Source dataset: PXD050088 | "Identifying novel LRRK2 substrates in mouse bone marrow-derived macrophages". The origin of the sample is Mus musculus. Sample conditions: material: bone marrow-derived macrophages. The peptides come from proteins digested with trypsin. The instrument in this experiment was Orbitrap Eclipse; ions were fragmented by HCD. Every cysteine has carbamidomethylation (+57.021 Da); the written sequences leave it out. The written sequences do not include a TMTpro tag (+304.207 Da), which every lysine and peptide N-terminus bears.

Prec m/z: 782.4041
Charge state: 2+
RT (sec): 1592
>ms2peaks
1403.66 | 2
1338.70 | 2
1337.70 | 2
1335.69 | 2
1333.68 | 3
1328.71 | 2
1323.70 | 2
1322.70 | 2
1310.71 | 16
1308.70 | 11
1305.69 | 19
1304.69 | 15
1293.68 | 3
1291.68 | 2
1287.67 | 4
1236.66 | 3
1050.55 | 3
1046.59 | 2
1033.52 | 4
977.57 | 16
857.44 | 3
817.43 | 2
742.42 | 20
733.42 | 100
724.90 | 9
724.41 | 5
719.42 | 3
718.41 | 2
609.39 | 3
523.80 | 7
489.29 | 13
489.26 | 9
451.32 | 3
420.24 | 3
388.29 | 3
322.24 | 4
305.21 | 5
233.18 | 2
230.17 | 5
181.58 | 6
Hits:
  DS[Phospho]PRDASK (0.99)
Mods: phosphorylation on S2
Elemental formula: C50[13C]14H109N14[15N]4O24P
Monoisotopic mass: 1562.7951 Da
Precursor mass error: -0.9 ppm
Taxon: Mus musculus
Fragment ions: [(451.32, "y1"), (609.39, "y3"), (724.41, "y4"), (977.57, "y6"), (489.29, "y6++"), (420.24, "b1"), (1046.59, "y7-H3PO4"), (523.80, "y7-H3PO4++"), (489.26, "b2-H3PO4"), (742.42, "b4-H3PO4"), (857.44, "b5-H3PO4"), (733.42, "precursor-H3PO4++"), (305.21, "cleaved tag")]